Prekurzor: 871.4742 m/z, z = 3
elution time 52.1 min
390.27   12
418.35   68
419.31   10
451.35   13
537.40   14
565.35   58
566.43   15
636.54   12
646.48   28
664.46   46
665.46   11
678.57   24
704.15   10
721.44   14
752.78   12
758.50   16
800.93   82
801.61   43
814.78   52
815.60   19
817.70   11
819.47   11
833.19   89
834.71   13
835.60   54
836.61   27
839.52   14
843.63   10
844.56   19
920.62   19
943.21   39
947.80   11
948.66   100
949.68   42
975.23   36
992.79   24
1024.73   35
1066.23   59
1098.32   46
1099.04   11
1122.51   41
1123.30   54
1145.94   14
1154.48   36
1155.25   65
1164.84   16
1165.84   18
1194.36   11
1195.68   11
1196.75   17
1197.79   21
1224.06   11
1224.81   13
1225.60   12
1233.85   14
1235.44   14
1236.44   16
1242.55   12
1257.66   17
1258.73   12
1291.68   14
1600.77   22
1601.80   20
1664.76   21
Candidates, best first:
1. (itraq8)-LFVGNLPPDITEEEM(ox)RK(itraq8), probability 99%
Mods: an iTRAQ 8-plex tag on the N-terminus, oxidation on M15 and an iTRAQ 8-plex tag on K17 | Bond coverage: 10 of 16 | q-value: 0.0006 | Observed mass: 2611.401 Da
Identified fragments: 390.27 (a1), 418.35 (b1), 419.31 (b1 iso1), 451.35 (y1), 537.40 (a2), 565.35 (b2), 566.43 (b2 iso1), 636.54 (a3), 646.48 (b3-H2O), 664.46 (b3), 665.46 (b3 iso1), 678.57 (y8²⁺), 721.44 (b4), 800.93 (b12²⁺), 833.19 (y11²⁺), 835.60 (b5), 836.61 (b5 iso1), 920.62 (a6), 948.66 (b6), 949.68 (b6 iso1), 975.23 (y14²⁺), 1024.73 (y15²⁺), 1098.32 (y16²⁺), 1242.55 (y7), 1257.66 (b9), 1258.73 (b9 iso1), 1600.77 (b12), 1601.80 (b12 iso1), 1664.76 (y11)

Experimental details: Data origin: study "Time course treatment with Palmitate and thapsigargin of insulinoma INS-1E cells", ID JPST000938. Species of origin: Rattus rattus. Sample conditions: material: INS-1E insulinoma cells; strain: INS-1E. Protein cleavage by trypsin. Acquisition details: instrument LTQ Orbitrap Velos, fragmentation CID. Low-resolution MS/MS; allow 0.5 m/z on fragment masses.